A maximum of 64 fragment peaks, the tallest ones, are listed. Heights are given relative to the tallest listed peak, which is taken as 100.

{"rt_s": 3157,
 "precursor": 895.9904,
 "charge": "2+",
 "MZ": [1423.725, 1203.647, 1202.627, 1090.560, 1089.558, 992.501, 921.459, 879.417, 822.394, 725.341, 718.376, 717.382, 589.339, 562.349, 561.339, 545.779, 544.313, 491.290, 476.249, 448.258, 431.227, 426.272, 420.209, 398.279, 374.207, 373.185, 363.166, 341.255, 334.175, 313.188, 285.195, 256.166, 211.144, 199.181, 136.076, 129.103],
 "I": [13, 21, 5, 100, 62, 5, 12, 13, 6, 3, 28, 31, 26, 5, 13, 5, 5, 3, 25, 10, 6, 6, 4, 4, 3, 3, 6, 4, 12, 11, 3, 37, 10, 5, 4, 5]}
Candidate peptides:
* AALIGYLPAGFPTVEGSK - 0.90
Precursor error: +2.7 ppm
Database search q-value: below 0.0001
Protein: Tryptophan synthase alpha chain (trpA, A0A9R0NUF0)
Protein positions: 17-34
Precursor neutral mass: 1789.966 Da
Annotated peaks: {"1089.558": "y11", "256.166": "b3", "717.382": "y7", "589.339": "b6", "561.339": "a6", "921.459": "y9", "334.175": "int(IGY)", "426.272": "b5", "431.227": "int(GYLP)", "1202.627": "y12", "992.501": "y10", "129.103": "y1-H2O", "420.209": "y4", "136.076": "immonium Y", "398.279": "a5", "374.207": "int(YLP)", "373.185": "int(PAGF)"}

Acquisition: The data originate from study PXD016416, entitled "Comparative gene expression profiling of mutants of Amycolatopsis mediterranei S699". The analysed material came from Amycolatopsis mediterranei S699. Recorded for this sample: material: cells. Digest: trypsin. MS instrument: Q Exactive.